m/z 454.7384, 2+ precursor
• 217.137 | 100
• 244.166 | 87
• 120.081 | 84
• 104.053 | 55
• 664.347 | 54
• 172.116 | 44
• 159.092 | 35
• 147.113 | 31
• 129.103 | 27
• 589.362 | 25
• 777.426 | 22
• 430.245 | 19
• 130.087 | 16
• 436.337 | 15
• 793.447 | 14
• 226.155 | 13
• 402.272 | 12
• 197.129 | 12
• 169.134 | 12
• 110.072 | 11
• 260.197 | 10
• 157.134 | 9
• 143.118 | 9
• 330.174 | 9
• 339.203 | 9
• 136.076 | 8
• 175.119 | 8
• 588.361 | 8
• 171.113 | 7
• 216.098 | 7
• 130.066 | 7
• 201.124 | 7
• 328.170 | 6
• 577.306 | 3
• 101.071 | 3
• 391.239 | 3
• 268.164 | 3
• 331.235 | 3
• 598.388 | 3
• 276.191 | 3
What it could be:
1) MLSFWPK | confident
Formula: C45H65N9O9S; Calculated monoisotopic mass: 907.4626 Da; Mass error: -0.4 ppm; Matched intensity: 68%; Taxon: Trypanosoma brucei; Neutral mass: 907.462 Da
Fragment annotation:
m/z 147.113: y1
m/z 244.166: y2
m/z 430.245: y3
m/z 664.347: y5
m/z 777.426: y6
m/z 129.103: y1-H2O
m/z 130.087: y1-NH3
m/z 226.155: y2-H2O
m/z 217.137: a2
m/z 201.124: int. LS
m/z 104.053: immonium M
m/z 120.081: immonium F
m/z 159.092: immonium W

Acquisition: The sample under study is from Trypanosoma brucei. Experimental condition: material: cells; time: bloodstream form. Digest: trypsin. MS instrument: Q Exactive. Processing: isotope clusters collapsed and converted to charge 1; other peaks left as measured.